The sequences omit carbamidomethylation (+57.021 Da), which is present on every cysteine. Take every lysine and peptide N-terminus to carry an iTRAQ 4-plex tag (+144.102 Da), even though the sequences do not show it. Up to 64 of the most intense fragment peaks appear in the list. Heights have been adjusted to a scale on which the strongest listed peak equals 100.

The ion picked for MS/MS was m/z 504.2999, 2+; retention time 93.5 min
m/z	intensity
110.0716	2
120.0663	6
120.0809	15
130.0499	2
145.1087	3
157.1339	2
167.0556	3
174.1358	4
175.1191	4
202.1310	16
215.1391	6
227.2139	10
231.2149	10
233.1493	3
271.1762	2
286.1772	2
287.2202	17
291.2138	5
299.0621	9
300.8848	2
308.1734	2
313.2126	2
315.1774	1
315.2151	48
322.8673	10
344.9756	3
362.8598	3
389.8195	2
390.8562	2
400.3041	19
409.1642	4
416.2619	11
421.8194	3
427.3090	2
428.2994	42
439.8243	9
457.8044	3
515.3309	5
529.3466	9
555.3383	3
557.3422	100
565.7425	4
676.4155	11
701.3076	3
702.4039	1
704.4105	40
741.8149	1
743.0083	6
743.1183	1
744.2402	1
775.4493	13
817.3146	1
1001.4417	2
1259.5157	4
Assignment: GLIEFALT
Probability correct: 99%
Mods: only the fixed ones
Explained intensity: 72%
Protein: Large ribosomal subunit protein uL3 (rplC, Q5F5S7)
Position in protein: 79-86
Species: Neisseria gonorrhoeae
Observed mass: 1006.585 Da
Specificity: one end was not made by the enzyme
Labelled peaks: 120.0663 is y1, 233.1493 is y2, 202.1310 is b1, 315.2151 is b2, 428.2994 is b3, 557.3422 is b4, 704.4105 is b5, 775.4493 is b6, 215.1391 is y2-18, 286.1772 is y3-18, 174.1358 is a1, 287.2202 is a2, 400.3041 is a3, 529.3466 is a4, 676.4155 is a5, 120.0809 is immonium F, 145.1087 is cleaved tag

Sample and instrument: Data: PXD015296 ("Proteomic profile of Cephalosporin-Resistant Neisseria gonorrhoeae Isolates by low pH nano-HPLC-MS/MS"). Organism: Neisseria gonorrhoeae. Sample conditions: material: cells; medium: GC agar; time: 20 h growth; extract: whole-cell lysate, tryptic peptides; itraq channels: reference strain ATCC 49226 (114) and three cephalosporin-resistant clinical isolates (115, 116, 117). Enzyme used for proteolysis: trypsin. Spectrometer: Q Exactive.